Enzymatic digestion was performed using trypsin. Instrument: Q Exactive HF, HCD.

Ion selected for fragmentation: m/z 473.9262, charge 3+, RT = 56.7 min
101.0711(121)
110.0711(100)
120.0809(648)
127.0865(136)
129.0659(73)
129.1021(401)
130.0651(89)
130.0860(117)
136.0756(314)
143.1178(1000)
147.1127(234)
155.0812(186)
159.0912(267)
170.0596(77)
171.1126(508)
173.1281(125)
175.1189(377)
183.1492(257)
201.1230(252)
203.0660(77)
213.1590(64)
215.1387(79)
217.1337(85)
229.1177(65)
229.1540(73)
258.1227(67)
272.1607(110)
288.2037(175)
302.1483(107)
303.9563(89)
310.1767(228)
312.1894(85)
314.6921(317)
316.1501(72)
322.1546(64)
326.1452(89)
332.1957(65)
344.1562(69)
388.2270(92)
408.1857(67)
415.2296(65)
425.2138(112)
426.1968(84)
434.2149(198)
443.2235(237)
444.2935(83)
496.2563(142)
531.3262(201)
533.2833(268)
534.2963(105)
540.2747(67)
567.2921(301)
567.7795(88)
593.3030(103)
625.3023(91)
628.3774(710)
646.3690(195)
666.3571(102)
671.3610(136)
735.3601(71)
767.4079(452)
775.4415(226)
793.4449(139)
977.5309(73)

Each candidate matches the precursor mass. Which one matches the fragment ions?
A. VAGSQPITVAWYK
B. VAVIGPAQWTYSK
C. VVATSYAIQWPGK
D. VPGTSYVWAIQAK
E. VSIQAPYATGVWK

The answer is A. b and y ion matches: 10 for A, 2 for B, 1 for C, 2 for D and 1 for E.

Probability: 99%
Marked peaks: a2 143.1178; b2 171.1126; y6 767.4079; y1-H2O 129.1021; immonium Y 136.0756; y4 567.2921; immonium W 159.0912; b5 443.2235; y1 147.1127; y2 310.1767; y3 496.2563; immonium Q 101.0711; y1-NH3 130.0860; b5-H2O 425.2138; internal TVA 272.1607; y5 666.3571; internal PIT 312.1894; b5-NH3 426.1968; y8 977.5309; internal AGSQ 344.1562; b6 540.2747; a5 415.2296
Likely also present: GPFLVAMGR/2 at m/z 474.26, with b2 155.0812; y1 175.1189; b3 302.1483; y4 434.2149; y5 533.2833; y6 646.3690